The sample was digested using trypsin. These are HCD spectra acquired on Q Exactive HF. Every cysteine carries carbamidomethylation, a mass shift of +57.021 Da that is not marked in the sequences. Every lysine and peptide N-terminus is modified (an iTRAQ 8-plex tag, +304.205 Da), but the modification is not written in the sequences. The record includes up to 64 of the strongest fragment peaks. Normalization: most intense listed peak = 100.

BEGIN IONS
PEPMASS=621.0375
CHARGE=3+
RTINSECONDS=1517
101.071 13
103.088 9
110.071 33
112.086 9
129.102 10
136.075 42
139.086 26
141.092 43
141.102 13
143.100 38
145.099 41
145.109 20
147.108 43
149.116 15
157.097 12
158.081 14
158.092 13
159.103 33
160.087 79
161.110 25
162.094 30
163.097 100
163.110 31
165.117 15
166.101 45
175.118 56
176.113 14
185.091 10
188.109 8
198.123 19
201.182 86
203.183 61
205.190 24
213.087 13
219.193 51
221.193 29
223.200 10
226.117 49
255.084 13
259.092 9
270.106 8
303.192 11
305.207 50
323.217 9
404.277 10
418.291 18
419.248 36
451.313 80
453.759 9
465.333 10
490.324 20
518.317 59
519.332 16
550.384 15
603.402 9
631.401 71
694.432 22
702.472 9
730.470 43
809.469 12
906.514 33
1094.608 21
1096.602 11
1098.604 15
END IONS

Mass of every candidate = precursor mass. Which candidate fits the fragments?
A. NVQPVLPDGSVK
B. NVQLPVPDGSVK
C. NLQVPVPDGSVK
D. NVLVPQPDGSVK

The answer is D. The b and y ions that match come to 8 for A, 8 for B, 7 for C and 10 for D.

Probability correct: 0.99
Assigned peaks:
imm. Q	101.071
PDG internal	270.106
intact tag	305.207
b1+	419.248
y1+	451.313
y6++	453.759
a2+	490.324
b2+	518.317
y2+	550.384
a3+	603.402
b3+	631.401
y4+	694.432
a4+	702.472
b4+	730.470
y5+	809.469
y6+	906.514